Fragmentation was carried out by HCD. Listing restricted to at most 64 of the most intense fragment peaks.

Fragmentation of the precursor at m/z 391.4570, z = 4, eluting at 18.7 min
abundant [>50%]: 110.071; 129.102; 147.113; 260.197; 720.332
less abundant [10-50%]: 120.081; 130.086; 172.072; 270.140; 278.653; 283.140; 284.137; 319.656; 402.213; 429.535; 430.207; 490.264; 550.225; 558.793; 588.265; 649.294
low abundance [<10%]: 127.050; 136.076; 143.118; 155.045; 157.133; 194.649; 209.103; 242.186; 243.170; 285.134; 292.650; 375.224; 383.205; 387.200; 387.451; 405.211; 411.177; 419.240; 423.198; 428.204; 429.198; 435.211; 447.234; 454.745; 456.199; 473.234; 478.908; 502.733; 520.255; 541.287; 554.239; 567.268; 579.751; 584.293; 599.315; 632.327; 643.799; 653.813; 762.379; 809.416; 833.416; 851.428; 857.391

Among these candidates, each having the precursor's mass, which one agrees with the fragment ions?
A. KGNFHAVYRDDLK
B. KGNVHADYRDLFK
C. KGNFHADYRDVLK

KGNFHAVYRDDLK (A).

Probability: 0.99
What each peak is:
ion	m/z
y(1)	147.11
y(2)	260.20
y(3)	375.22
y(6)	809.42
y(6) 2+	405.21
y(7) 2+	454.75
y(8) 2+	490.26
y(9) 2+	558.79
y(10) 2+	632.33
y(12) 3+	478.91
b(4)	447.23
b(5)	584.29
b(5) 2+	292.65
b(11) 3+	435.21
y(1)-H2O	129.10
y(1)-NH3	130.09
y(2)-H2O	242.19
y(2)-NH3	243.17
b(3)-NH3	283.14
b(4)-NH3	430.21
b(5)-NH3	567.27
b(5)-NH3 2+	284.14
b(6)-NH3 2+	319.66
b(11)-NH3 2+	643.80
a(4)	419.24
precursor-NH3 4+	387.20
internal GN	172.07
internal HA	209.10
internal FH	285.13
internal GNFH	456.20
internal YRDD	550.23
imm(H)	110.07
imm(F)	120.08
imm(Y)	136.08
precursor-NH3 4+ isotope	387.45